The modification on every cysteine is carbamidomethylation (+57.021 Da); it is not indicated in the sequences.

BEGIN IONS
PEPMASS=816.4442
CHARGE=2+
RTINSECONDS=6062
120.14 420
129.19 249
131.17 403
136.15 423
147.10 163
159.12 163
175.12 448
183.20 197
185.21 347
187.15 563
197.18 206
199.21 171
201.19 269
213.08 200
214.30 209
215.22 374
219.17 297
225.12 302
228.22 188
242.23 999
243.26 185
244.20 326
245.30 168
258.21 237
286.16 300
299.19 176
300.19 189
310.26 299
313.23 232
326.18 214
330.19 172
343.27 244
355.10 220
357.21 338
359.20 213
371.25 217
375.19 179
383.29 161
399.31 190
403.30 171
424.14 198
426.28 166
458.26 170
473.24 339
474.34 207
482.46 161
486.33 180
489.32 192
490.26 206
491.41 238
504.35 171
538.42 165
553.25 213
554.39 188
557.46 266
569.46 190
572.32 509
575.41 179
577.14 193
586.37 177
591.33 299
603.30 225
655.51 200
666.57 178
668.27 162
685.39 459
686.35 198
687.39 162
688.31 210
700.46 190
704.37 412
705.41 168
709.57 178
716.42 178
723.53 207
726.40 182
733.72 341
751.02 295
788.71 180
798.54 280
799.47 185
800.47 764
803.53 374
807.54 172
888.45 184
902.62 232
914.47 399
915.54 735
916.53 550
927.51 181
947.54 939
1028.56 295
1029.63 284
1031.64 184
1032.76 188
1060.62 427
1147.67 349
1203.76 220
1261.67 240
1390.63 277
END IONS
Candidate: LQENSLFDIVNAIR
ID confidence: 99%
Alternatives: nothing close
Formula: C72H118N20O23; Monoisotopic mass: 1630.8679 Da; Bond coverage: 9 of 13; Observed mass: 1630.874 Da
Assigned peaks: {"120.14": "immonium F", "175.12": "y_1+", "225.12": "b_2-NH3+", "242.23": "b_2+", "343.27": "a_3+", "359.20": "y_3+", "371.25": "b_3+", "473.24": "y_4+", "572.32": "y_5+ or b_5+", "668.27": "b_6-NH3+", "685.39": "b_6+ or y_6+", "800.47": "y_7+", "807.54": "parent-H2O++", "947.54": "y_8+", "1060.62": "y_9+", "1147.67": "y_10+", "1261.67": "y_11+", "1390.63": "y_12+"}

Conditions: Sample organism: Salmonella phage SPN3US. Sample details: material: cells; medium: M9CA medium with glucose. The peptides result from digestion with trypsin. The instrument used was Orbitrap Fusion Lumos. Expect fragment mass errors of up to 0.5 m/z.